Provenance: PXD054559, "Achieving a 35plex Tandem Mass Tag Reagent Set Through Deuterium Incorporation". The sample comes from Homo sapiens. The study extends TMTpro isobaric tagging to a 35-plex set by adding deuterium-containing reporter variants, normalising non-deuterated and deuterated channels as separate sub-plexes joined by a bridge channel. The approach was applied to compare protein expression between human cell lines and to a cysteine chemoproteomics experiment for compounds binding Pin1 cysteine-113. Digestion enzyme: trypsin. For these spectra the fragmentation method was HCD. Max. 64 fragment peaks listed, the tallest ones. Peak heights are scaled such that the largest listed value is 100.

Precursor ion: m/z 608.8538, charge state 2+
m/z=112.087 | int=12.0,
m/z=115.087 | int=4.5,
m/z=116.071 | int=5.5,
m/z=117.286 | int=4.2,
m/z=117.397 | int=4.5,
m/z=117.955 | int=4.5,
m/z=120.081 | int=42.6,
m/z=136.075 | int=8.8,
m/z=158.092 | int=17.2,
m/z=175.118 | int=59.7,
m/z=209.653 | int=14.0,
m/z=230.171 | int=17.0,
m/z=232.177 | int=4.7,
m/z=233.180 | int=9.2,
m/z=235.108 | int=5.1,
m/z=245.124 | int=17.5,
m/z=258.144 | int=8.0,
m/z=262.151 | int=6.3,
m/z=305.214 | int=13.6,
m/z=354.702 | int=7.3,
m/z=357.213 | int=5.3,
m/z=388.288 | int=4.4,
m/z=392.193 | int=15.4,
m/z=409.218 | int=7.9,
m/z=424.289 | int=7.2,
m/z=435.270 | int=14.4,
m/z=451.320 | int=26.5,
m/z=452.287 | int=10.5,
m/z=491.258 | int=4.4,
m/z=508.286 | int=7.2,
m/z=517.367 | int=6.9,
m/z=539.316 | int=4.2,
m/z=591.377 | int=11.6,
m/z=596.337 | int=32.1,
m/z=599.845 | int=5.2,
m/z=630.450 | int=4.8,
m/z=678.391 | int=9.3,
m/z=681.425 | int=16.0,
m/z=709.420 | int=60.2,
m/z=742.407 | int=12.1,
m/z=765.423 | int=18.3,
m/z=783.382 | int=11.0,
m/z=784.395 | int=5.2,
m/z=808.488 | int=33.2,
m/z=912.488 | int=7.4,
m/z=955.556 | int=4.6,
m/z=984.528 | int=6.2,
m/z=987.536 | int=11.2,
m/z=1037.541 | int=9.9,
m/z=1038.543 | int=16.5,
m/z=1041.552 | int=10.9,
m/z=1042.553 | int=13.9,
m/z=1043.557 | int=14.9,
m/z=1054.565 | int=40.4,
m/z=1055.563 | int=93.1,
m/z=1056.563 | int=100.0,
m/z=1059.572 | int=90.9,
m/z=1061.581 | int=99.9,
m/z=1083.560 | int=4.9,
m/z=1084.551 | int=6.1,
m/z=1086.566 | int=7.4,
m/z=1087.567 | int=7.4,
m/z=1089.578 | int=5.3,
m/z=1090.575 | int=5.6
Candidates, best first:
#1 [+304.2071]-FSGIVFSR	99%
Explained intensity: 36%; Bonds covered: 7 of 7; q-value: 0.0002; Protein match: Acetoacetyl-CoA synthetase (AACS, Q86V21)
Peak assignments:
ion	m/z
imm. R-NH3	112.087
imm. F	120.081
y1-NH3	158.092
y1	175.118
y2-NH3	245.124
SGI internal	258.144
y2	262.151
tag ion	305.214
SGIV internal	357.213
y3-NH3	392.193
y3	409.218
a1	424.289
b1	452.287
y4-NH3	491.258
y4	508.286
b2	539.316
b3	596.337
parent-H2O++	599.845
y6	678.391
a4	681.425
b4	709.420
y7	765.423
b5	808.488
b6	955.556